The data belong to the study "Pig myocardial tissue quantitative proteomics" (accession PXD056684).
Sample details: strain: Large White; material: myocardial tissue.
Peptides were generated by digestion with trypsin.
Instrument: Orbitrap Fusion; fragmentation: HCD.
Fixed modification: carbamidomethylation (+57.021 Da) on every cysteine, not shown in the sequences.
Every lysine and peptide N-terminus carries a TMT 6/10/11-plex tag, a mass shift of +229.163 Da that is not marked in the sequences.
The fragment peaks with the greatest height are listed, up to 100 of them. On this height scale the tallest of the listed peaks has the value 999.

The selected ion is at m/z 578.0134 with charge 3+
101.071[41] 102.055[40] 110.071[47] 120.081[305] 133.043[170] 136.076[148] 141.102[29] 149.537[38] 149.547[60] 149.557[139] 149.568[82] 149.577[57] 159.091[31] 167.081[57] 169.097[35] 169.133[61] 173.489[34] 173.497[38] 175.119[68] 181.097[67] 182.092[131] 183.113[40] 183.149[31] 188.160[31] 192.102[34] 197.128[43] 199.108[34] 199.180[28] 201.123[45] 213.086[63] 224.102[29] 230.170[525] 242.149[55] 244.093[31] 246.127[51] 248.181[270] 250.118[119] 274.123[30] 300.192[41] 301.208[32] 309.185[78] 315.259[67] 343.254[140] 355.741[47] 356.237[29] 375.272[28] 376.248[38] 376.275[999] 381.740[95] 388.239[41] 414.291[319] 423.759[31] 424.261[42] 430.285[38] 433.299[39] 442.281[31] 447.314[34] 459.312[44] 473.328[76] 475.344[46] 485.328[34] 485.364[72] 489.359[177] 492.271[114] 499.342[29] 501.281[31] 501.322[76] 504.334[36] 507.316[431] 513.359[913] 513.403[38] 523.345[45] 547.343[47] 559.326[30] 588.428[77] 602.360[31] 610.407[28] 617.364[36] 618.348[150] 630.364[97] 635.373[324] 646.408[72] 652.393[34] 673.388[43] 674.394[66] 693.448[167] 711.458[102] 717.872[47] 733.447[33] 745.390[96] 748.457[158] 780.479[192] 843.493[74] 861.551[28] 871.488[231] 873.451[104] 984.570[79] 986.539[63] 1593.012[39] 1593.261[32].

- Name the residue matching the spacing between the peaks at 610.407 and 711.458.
  With a residue mass of 101.048, threonine (T) matches the gap of 101.051.

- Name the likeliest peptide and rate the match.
  #1 LAVPTCLLQMK - confident

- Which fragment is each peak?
  - 376.275: y1
- 513.359: b3
- 230.170: cleaved tag
- 507.316: y2
- 635.373: y3
- 414.291: b2
- 871.488: b6
- 133.043: immonium C(cam)
- 693.448: b5-H2O
- 748.457: y4
- 618.348: y3-NH3
- 343.254: b1
- 711.458: b5
- 984.570: b7
- 843.493: a6
- 485.364: a3
- 315.259: a1
- 181.097: PT-H2O internal
- 169.133: VP-CO internal
- 242.149: LQ internal
- 246.127: CL-CO internal
- 197.128: VP internal
- 101.071: immonium Q
- 617.364: y3-H2O
- 199.108: PT internal
- 274.123: CL internal
- 610.407: b4

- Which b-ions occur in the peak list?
  b1, b2, b3, b4, b5, b6 and b7.

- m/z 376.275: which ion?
  mz=376.275; ion=y1; description=the last residue (K), charge 1+